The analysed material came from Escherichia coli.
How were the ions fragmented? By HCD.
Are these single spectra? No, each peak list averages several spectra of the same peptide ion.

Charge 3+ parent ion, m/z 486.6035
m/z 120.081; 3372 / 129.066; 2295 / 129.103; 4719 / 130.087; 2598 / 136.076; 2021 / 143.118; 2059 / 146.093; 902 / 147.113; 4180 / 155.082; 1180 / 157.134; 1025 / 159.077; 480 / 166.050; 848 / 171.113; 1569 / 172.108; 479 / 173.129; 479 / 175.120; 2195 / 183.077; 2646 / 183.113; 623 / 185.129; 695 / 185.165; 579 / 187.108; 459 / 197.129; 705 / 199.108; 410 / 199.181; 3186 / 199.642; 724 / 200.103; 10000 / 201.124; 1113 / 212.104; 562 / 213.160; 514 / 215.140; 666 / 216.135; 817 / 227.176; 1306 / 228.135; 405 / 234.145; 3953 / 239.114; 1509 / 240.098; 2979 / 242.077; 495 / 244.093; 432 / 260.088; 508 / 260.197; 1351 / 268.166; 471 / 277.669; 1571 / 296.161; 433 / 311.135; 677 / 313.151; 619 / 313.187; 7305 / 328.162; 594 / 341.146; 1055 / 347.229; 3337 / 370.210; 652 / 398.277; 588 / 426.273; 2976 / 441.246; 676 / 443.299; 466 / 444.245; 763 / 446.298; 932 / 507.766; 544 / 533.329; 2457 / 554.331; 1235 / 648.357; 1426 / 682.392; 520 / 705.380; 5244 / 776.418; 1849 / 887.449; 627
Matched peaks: int. AG 129.066, y1-H2O 129.103, y1-NH3 130.087, y1 147.113, a2 172.108, int. LS-CO 173.129, b2-NH3 183.077, int. LS-H2O 183.113, int. VL-CO 185.165, int. SV 187.108, int. II-CO 199.181, b2 200.103, int. LS 201.124, int. VL 213.160, y4-NH3^2+ 215.140, y2-H2O 216.135, int. II 227.176, y2 234.145, int. GN(deam)S-H2O 242.077, int. AGN(deam) 244.093, int. GN(deam)S 260.088, b3-NH3 296.161, b3 313.187, int. QQA 328.162, y3 347.229, int. IQQ 370.210, a4 398.277, b4 426.273, int. IQQA 441.246, y4 446.298, y10-H2O^2+ 507.766, y5 533.329, b5 554.331, y6 648.357, b6 682.392, y7 705.380, y8 776.418, y9-NH3 887.449
Suggested sequence: AQIIQQAGN(deam)SVLSK (confidence 99%)
Modifications: deamidation on N9
Formula: C62H108N18O22
Calculated monoisotopic mass: 1456.7886 Da
Share of listed intensity explained: 71%